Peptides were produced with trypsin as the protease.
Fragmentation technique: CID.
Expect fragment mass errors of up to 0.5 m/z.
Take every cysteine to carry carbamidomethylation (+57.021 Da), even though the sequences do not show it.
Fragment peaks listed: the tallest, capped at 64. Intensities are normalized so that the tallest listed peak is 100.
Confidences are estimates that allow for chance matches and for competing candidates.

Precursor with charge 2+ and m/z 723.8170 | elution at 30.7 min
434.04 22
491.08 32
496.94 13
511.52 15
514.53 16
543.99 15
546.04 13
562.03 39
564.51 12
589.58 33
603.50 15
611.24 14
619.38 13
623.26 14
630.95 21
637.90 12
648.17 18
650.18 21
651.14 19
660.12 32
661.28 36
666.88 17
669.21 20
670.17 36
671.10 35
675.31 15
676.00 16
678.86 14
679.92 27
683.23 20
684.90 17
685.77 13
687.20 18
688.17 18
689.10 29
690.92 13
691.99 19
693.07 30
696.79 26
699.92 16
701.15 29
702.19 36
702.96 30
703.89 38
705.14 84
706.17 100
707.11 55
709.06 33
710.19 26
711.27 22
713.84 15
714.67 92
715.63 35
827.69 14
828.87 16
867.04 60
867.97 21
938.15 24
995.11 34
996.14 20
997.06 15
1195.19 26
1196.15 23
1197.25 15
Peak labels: 434.04 is y4 or b5-H2O, 491.08 is y5, 543.99 is y6-H2O, 562.03 is y6, 623.26 is y13^2+, 691.99 is y7-NH3, 709.06 is y7, 714.67 is precursor-H2O^2+, 867.04 is y9, 867.97 is y9 isotope, 938.15 is y10 or b11-H2O, 995.11 is y11, 996.14 is y11 isotope
Peptide call: GGSSYGAGTFAGDGSR (99%)
Mass error: +1.6 ppm | Order not fixed by the main ion series: G1-S3, S4-Y5, G6-A7, G8-T9, G12-R16